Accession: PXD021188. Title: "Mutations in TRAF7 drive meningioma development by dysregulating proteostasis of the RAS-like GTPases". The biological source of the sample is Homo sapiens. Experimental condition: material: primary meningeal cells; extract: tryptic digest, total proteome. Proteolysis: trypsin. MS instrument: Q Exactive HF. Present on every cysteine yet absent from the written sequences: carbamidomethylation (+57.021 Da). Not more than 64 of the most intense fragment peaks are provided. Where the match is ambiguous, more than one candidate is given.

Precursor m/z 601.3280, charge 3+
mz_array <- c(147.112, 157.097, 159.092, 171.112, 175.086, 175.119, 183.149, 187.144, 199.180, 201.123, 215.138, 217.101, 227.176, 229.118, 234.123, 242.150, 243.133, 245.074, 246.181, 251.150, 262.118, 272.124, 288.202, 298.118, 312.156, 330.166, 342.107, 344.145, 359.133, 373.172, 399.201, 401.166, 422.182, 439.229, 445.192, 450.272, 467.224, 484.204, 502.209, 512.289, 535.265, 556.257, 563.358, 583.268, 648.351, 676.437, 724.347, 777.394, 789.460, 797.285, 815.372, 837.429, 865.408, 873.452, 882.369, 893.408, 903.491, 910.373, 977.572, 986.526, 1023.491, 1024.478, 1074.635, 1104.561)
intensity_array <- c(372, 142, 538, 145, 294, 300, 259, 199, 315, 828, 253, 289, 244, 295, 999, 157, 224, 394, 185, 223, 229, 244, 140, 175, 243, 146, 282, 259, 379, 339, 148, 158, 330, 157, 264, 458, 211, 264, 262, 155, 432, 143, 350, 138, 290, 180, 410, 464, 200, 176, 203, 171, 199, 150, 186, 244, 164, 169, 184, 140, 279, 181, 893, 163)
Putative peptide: NFSEIHPGMLLIGFVK
Est. probability: 99%
Calculated monoisotopic mass: 1800.9597 Da; Mass error: +1.4 ppm; Matched intensity: 25%; Residues the ladder does not order: N1-F2, S3-H6, P7-L10, G13-F14
Peaks accounted for: 147.112 is y1; 246.181 is y2; 450.272 is y4; 563.358 is y5; 676.437 is y6; 1074.635 is y10; 262.118 is b2; 234.123 is a2; 312.156 is int SEI-H2O; 330.166 is int SEI; 467.224 is int SEIH; 512.289 is int PGMLL